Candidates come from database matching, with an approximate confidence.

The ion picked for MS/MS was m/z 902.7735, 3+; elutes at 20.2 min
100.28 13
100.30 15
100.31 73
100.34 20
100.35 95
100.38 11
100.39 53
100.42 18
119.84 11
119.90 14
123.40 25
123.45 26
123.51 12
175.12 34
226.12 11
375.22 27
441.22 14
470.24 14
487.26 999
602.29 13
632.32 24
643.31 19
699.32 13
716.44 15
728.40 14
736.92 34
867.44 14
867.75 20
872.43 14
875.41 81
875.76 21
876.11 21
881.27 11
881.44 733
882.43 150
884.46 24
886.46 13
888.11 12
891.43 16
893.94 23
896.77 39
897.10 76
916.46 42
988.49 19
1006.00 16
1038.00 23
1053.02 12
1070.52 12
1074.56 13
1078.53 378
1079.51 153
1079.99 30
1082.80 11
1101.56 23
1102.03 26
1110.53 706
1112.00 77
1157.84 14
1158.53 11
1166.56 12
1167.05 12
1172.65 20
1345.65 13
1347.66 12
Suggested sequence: FARQEGADLIVM[Oxidation]GANTREEDPGASR
Confidence: 0.90
Next best: n/a
Mods: oxidation on M12; Calculated monoisotopic mass: 2705.2827 Da; Share of listed intensity explained: 66%; Cleavages seen: 9 of 24; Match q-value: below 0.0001; Source protein: Universal stress protein family (DVU_0261, Q72FF3); Organism: Nitratidesulfovibrio vulgaris; Order taken from the database: F1-R3, Q4-E5, G6-D8, V11-M12, G13-E19, P21-S24
Assigned peaks:
y1 175.12
int PGA 226.12
b3 375.22
y5-NH3 470.24
y5 487.26
y6 602.29
b5 632.32
b8 875.41
precursor-CH4SO 3+ 881.44
y17-CH4SO 2+ 884.46
precursor-H2O 3+ 896.77
precursor-NH3 3+ 897.10
y17 2+ 916.46
b9 988.49
y20-CH4SO 2+ 1006.00
y20 2+ 1038.00
b19 2+ 1053.02
b10 1101.56
b20-NH3 2+ 1102.03
b20 2+ 1110.53
y22 2+ 1166.56
b12 1347.66

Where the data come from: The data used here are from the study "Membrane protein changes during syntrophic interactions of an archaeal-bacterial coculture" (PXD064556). The study covers Nitratidesulfovibrio vulgaris str. Hildenborough and Methanococcus maripaludis S2. Sample details: material: whole cells; medium: CCMA medium, anaerobic, 37 °C; time: stationary phase. Proteolytic enzyme: trypsin. MS/MS on Orbitrap Exploris 480, fragmentation by HCD.